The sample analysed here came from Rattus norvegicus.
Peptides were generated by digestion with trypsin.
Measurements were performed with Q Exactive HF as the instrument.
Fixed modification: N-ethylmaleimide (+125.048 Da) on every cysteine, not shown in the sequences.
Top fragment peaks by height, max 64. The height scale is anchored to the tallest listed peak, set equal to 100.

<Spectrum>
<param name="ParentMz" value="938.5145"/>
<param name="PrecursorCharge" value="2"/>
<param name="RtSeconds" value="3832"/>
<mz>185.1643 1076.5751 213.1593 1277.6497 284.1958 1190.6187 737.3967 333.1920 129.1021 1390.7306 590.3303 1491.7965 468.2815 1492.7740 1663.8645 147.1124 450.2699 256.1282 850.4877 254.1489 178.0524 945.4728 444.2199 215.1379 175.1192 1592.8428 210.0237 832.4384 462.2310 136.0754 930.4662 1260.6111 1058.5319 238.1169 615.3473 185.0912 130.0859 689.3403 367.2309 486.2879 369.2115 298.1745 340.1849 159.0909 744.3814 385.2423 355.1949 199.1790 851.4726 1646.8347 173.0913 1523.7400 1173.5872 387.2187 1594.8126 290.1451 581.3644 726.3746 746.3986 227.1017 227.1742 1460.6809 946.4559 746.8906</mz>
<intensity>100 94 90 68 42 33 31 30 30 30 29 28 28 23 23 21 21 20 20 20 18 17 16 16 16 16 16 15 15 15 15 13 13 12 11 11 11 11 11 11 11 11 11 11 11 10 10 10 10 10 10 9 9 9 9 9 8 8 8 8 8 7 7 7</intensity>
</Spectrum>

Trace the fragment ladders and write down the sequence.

With m/z 938.5145 and charge 2+, the precursor has a neutral mass of 1875.014 Da.

The y ions, taken from the C-terminus, build up from water plus a proton (19.018):
y1 147.1124: +128.0946 = K
y2 333.1920: +186.0796 = W
y3 462.2310: +129.0390 = E
y4 590.3303: +128.0993 = K
y5 737.3967: +147.0664 = F
y6 850.4877: +113.0910 = L/I
y8 1076.5751: +226.0874 = maybe E + P; order not shown
y9 1190.6187: +114.0436 = N
y10 1277.6497: +87.0310 = S
y11 1390.7306: +113.0809 = L/I
y12 1491.7965: +101.0659 = T
y13 1592.8428: +101.0463 = T
y14 1663.8645: +71.0217 = A
MH+ exceeds the last y ion by 212.16, corresponding to maybe L/I + V; order not shown

b series (read from the N-terminus; start 1.007, a proton):
b2 213.1593: +212.1520 = maybe L/I + V; order not shown
b3 284.1958: +71.0365 = A
b4 385.2423: +101.0465 = T
b5 486.2879: +101.0456 = T

Putting the steps together: [212.1520 Da]ATTLSN[226.0874 Da]LFKEWK. This is not a full sequence. Any L could be I.

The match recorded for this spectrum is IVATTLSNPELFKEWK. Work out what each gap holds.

212.1520: IV, 212.152 by calculation
226.0874: PE, 226.095 by calculation
The peptide's calculated mass is 1875.014 Da.

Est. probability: 0.99
Assigned peaks:
* 129.1021 = y1-H2O
* 130.0859 = y1-NH3
* 147.1124 = y1
* 159.0909 = immonium W
* 173.0913 = int(AT)
* 185.1643 = a2
* 213.1593 = b2
* 215.1379 = int(TL)
* 227.1017 = int(PE)
* 284.1958 = b3
* 333.1920 = y2
* 340.1849 = int(PEL)
* 367.2309 = b4-H2O
* 385.2423 = b4
* 444.2199 = y3-H2O
* 462.2310 = y3
* 468.2815 = b5-H2O
* 486.2879 = b5
* 581.3644 = b6-H2O
* 590.3303 = y4
* 615.3473 = int(PELFK)
* 737.3967 = y5
* 746.3986 = y12²⁺
* 832.4384 = y14²⁺
* 850.4877 = y6
* 1076.5751 = y8
* 1173.5872 = y9-NH3
* 1190.6187 = y9
* 1260.6111 = y10-NH3
* 1277.6497 = y10
* 1390.7306 = y11
* 1491.7965 = y12
* 1592.8428 = y13
* 1646.8347 = y14-NH3
* 1663.8645 = y14